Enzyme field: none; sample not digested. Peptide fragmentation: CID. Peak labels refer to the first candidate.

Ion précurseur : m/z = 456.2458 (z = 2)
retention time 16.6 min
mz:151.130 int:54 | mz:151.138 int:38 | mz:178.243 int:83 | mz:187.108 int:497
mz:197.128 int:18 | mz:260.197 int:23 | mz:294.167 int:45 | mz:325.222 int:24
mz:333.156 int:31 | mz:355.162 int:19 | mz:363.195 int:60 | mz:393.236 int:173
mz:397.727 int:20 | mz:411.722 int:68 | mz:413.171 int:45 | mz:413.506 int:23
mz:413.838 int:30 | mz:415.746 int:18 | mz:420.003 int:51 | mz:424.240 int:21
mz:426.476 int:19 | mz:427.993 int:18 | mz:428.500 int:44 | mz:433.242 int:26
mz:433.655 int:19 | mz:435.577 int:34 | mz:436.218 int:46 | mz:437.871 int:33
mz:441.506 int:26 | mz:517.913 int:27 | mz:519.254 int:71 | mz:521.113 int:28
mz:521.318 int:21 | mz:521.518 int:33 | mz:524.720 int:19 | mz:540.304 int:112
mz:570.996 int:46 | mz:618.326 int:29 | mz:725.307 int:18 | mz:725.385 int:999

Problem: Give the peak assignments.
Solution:
725.385: b6
187.108: y2
393.236: b3
540.304: b4
519.254: y5
411.722: b7²⁺
363.195: b6²⁺
294.167: b2
333.156: FGQ internal
618.326: y6
355.162: y4-NH3

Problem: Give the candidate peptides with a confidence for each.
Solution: RHVFGQPA - near certain, 99%

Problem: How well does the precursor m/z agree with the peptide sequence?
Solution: Computed m/z 456.2459, giving -0.3 ppm error.